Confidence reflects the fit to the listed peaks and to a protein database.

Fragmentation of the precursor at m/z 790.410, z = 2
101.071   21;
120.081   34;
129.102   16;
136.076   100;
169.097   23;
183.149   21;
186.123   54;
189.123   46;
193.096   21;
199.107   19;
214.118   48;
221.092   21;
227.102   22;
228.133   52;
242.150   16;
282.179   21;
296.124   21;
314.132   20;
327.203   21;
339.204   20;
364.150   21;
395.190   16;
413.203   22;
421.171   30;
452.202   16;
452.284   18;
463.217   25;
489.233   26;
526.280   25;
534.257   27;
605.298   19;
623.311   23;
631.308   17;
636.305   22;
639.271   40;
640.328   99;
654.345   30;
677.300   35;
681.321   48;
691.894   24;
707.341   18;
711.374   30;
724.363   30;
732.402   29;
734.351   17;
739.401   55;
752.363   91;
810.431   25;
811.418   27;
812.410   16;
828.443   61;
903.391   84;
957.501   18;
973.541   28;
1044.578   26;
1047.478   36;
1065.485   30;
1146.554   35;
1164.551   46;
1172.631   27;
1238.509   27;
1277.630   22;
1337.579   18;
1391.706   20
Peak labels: 120.081 [F immonium] | 136.076 [Y immonium] | 189.123 [y2] | 296.124 [int. PES-H2O] | 314.132 [int. PES] | 327.203 [int. VLN] | 364.150 [int. YEA] | 413.203 [int. PESV] | 421.171 [int. GYEA] | 463.217 [b4] | 534.257 [b5] | 640.328 [int. PESVLN] | 681.321 [b6] | 724.363 [a7] | 734.351 [b7-H2O] | 752.363 [b7] | 810.431 [y8-H2O] | 811.418 [y8-NH3] | 828.443 [y8] | 1047.478 [b10-H2O] | 1065.485 [b10] | 1146.554 [b11-H2O] | 1164.551 [b11] | 1277.630 [b12]
Peptide: LGYEAFAPESVLNVA
Match probability: 90%
Elemental formula: C73H110N16O23; Calculated monoisotopic mass: 1578.7930 Da; Bond coverage: 8 of 14; Peptide ends: one end was not made by the enzyme; Residues the ladder does not order: L1-E4, P8-S10, V14-A15

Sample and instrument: Protease: trypsin. Mass spectrometer: Orbitrap Exploris 480. Fragmentation method: HCD.